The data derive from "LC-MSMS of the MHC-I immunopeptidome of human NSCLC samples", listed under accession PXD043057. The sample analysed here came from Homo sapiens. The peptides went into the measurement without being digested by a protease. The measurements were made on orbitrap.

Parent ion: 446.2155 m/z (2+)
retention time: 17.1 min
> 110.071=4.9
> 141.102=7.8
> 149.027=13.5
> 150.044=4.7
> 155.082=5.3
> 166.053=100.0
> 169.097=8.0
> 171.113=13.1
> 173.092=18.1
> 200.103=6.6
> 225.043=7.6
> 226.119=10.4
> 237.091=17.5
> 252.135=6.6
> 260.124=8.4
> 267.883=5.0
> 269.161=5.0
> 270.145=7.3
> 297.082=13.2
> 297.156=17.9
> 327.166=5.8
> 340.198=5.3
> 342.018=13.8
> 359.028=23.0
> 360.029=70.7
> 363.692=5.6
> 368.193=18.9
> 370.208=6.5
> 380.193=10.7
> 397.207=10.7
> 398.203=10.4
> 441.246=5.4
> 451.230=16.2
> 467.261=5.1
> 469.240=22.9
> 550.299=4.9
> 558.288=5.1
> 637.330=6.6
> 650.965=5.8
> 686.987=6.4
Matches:
  TPAGAAVSAM[Oxidation] (prob. 95%)
Mods: oxidation on M10
Formula: C36H62N10O14S
Theoretical neutral mass: 890.4168 Da
Mass error: -0.4 ppm
Share of listed intensity explained: 63%
Bonds covered: 6 of 9
From protein: Alpha-adducin (ADD1, P35611)
Organism: Homo sapiens
Precursor neutral mass: 890.416 Da
Residues the ladder does not order: T1-A3, V7-S8
Annotated peaks: 141.102 = int. PA-CO, 166.053 = y1, 169.097 = int. PA, 171.113 = a2, 173.092 = y2-CH4SO, 200.103 = int. AGA, 226.119 = int. PAG, 237.091 = y2, 252.135 = b3-H2O, 260.124 = y3-CH4SO, 270.145 = b3, 297.156 = int. PAGA, 327.166 = b4, 368.193 = int. PAGAA, 370.208 = a5, 380.193 = b5-H2O, 398.203 = b5, 441.246 = a6, 451.230 = b6-H2O, 467.261 = int. PAGAAV, 469.240 = b6, 550.299 = b7-H2O, 558.288 = y7-CH4SO, 637.330 = b8-H2O